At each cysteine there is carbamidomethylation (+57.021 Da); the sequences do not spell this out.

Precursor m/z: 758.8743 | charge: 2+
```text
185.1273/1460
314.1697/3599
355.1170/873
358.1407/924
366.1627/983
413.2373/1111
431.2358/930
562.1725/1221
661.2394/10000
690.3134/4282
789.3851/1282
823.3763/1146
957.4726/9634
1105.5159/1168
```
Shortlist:
- IAEVM(ox)PAVGSDQQR - confident, 99%
Formula: C62H105N19O23S | Bonds covered: 7 of 13 | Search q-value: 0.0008
Marked peaks:
185.1273 b2
314.1697 b3
413.2373 b4
431.2358 y3
690.3134 y6
789.3851 y7
957.4726 y9

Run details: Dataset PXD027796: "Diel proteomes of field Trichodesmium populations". Sample conditions: organism: Trichodesmium; material: colonies of mixed morphology; setting: open ocean surface, subtropical Atlantic; extract: SDS protein extract, tryptic digest. The proteins had been digested by trypsin. Which instrument? Q Exactive HF.